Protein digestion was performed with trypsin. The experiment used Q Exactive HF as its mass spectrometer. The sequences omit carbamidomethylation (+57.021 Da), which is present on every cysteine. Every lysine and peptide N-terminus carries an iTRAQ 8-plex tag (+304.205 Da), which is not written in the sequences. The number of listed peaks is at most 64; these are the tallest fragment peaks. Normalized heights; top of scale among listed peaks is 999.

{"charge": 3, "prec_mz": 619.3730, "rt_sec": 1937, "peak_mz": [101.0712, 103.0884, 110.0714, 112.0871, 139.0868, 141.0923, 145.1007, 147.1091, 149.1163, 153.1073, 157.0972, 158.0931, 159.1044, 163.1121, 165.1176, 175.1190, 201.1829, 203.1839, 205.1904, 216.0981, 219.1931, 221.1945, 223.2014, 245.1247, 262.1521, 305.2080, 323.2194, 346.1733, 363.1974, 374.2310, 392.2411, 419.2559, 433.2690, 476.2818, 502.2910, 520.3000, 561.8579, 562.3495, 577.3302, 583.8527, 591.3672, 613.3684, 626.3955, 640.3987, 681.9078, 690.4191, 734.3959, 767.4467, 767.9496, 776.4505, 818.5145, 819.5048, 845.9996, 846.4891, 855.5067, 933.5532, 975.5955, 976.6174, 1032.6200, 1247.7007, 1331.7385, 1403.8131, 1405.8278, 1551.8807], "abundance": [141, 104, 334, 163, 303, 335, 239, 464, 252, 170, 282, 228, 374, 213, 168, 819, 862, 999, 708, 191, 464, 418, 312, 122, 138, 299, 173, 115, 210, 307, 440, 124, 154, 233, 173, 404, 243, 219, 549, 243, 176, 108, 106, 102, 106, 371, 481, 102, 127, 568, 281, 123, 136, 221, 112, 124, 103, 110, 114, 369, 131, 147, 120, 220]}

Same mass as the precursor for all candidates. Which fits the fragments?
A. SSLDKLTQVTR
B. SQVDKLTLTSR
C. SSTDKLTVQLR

Choose B, SQVDKLTLTSR.

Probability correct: 99%
Assignments: 101.0712 (immonium Q); 112.0871 (immonium R-NH3); 158.0931 (y1-NH3+); 175.1190 (y1+); 245.1247 (y2-NH3+); 262.1521 (y2+); 346.1733 (y3-NH3+); 363.1974 (y3+); 392.2411 (b1+); 476.2818 (y4+); 502.2910 (b2-H2O+); 520.3000 (b2+); 561.8579 (y7++); 577.3302 (y5+); 583.8527 (b5++); 591.3672 (a3+); 613.3684 (precursor-H2O+++); 640.3987 (b6++); 681.9078 (b7-H2O++); 690.4191 (y6+); 734.3959 (b4+)